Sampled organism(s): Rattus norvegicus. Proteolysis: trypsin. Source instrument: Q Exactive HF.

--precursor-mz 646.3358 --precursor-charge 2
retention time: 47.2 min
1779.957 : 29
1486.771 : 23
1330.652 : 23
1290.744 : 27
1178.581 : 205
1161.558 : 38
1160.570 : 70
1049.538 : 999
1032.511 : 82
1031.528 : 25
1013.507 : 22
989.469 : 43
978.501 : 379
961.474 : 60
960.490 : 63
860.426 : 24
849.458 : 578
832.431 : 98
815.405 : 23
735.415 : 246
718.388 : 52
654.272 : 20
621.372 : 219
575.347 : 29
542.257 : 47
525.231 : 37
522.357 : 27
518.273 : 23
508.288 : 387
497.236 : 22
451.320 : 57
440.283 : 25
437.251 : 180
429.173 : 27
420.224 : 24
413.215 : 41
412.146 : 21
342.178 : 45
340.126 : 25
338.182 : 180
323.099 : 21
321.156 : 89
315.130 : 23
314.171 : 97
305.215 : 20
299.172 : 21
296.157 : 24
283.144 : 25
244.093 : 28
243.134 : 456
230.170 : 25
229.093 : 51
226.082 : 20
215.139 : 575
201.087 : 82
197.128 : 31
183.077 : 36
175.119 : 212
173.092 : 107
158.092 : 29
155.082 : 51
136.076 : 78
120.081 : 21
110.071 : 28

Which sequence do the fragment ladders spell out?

The neutral mass calculated from the precursor m/z 646.3358 and charge 2+ is 1290.657 Da.

From the C-terminus, the y series, with water plus one proton (19.018) as its origin:
y1 175.119: +156.101 = R
y2 338.182: +163.063 = Y
y3 437.251: +99.069 = V
y4 508.288: +71.037 = A
y5 621.372: +113.084 = L/I
y6 735.415: +114.043 = N
y7 849.458: +114.043 = N
y8 978.501: +129.043 = E
y9 1049.538: +71.037 = A
y10 1178.581: +129.043 = E
Last y -> MH+ (whole peptide): 113.08 = L/I

We read the b series from the N-terminus, starting from a proton (1.007):
b2 243.134: +242.127 = a gap that may be E + L/I (this step gives no order)
b3 314.171: +71.037 = A

Matched to LEAENNLAVYR, 1290.657 Da calc. Note that the steps do not separate L from I.

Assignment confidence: 99%
Interpreted peaks: immonium Y = 136.076; y(1)-NH3 = 158.092; int. EA-CO = 173.092; y(1) = 175.119; int. EA-H2O = 183.077; int. EA = 201.087; a(2) = 215.139; int. EN-H2O = 226.082; int. NN = 229.093; b(2) = 243.134; int. EN = 244.093; b(3)-H2O = 296.157; int. NLA = 299.172; b(3) = 314.171; int. AEN = 315.130; y(2)-NH3 = 321.156; y(2) = 338.182; int. NNL = 342.178; int. NNLA = 413.215; y(3)-NH3 = 420.224; int. AENN = 429.173; y(3) = 437.251; y(4) = 508.288; y(5) = 621.372; b(6)-NH3 = 654.272; y(6)-NH3 = 718.388; y(6) = 735.415; y(7)-NH3 = 832.431; y(7) = 849.458; y(8)-H2O = 960.490; y(8)-NH3 = 961.474; y(8) = 978.501; y(9)-H2O = 1031.528; y(9)-NH3 = 1032.511; y(9) = 1049.538; y(10)-H2O = 1160.570; y(10)-NH3 = 1161.558; y(10) = 1178.581